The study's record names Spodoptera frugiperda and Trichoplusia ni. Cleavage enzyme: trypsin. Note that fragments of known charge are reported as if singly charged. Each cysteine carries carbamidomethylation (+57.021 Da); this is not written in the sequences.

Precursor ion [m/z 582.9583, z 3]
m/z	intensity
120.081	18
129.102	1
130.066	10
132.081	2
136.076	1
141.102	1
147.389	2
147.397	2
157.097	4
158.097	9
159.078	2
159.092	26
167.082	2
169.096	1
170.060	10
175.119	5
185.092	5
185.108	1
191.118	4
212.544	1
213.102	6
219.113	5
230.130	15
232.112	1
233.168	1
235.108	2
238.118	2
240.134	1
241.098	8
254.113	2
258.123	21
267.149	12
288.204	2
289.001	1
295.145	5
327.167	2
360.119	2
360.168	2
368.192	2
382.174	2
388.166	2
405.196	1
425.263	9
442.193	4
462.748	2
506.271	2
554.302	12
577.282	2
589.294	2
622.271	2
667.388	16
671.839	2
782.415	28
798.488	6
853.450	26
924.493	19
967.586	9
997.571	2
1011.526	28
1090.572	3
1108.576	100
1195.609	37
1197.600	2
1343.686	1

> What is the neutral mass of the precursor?
Neutral mass: 1745.853 Da; formula: (m/z − 1.00728) × 3.

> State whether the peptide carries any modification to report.
Negative.

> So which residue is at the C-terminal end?
Arginine, R.

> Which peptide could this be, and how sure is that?
WAFFSPSAADIEHLR
ID confidence: 99%

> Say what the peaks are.
imm(F) = 120.081; int. SP-CO = 157.097; int. SA = 159.078; imm(W) = 159.092; int. SP-H2O = 167.082; y1 = 175.119; int. SP = 185.092; int. AF-CO = 191.118; int. AF = 219.113; a2 = 230.130; int. FS = 235.108; b2 = 258.123; int. FF-CO = 267.149; y2 = 288.204; int. FF = 295.145; int. PSAA = 327.167; int. FFS = 382.174; b3 = 405.196; y3 = 425.263; int. PSAAD = 442.193; y8^2 = 462.748; y9^2 = 506.271; y4 = 554.302; parent-NH3^3 = 577.282; y11-H2O^2 = 589.294; y5 = 667.388; y12^2 = 671.839; y6 = 782.415; y7 = 853.450; y8 = 924.493; y9 = 1011.526; y10-H2O = 1090.572; y10 = 1108.576; y11 = 1195.609

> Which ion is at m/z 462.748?
The ion y8^2 gives the peak at m/z 462.748; it corresponds to the last 8 residues (AADIEHLR), charge 2+.

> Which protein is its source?
Reticulon-4-interacting protein 1, mitochondrial (LOC113498437, A0A7E5W0S6, Trichoplusia ni), residues 299 to 313.